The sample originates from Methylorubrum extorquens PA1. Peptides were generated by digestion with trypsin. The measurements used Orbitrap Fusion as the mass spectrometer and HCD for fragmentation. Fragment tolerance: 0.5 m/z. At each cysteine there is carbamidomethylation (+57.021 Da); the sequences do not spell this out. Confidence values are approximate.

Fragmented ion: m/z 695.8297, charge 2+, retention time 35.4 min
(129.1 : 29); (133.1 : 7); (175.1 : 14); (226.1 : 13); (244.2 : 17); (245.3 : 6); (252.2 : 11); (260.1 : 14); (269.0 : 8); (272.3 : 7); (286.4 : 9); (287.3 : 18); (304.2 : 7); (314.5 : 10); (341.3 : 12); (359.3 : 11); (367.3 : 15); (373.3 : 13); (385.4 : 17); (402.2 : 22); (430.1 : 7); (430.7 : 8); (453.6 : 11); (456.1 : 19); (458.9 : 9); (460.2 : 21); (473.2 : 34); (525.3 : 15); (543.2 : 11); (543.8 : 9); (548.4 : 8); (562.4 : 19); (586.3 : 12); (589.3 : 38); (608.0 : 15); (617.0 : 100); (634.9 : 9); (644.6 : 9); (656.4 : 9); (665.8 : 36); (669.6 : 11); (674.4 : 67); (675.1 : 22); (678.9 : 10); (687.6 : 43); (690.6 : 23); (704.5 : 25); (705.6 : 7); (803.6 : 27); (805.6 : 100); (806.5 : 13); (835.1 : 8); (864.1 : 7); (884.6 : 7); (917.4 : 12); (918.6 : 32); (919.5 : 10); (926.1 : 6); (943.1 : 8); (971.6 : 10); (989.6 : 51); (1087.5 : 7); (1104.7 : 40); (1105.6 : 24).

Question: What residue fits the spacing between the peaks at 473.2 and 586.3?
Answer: A residue mass of 113.1, that of leucine or isoleucine (L/I), matches the observed gap of 113.1.

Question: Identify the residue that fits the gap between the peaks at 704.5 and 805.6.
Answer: Difference 101.1, in line with threonine (T) (residue mass 101.0).

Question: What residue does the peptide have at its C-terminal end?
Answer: Arginine (R).

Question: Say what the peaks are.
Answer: 805.6 y7, 617.0 y11^2, 989.6 y9, 1104.7 y10, 589.3 y5, 473.2 b4, 918.6 y8, 704.5 y6, 1105.6 y10+i, 402.2 b3, 460.2 y4 or y8^2, 456.1 b4-17, 287.3 b2, 385.4 b3-17 or y3-18, 175.1 y1, 806.5 y7+i, 586.3 b5, 669.6 b6-18, 919.5 y8+i, 971.6 b9-17 or y9-18, 304.2 y2, 705.6 y6+i

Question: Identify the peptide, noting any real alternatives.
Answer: {"[+43.0058]-DKDALTDEGVER": "very likely, 85%"}

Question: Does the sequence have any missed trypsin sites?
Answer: 1: after K2.

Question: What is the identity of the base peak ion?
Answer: m/z 805.6 = y7; the last 7 residues (TDEGVER), charge 1+.

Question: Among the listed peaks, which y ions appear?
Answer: y1, y2, y5, y6, y7, y8, y9, y10 and y11.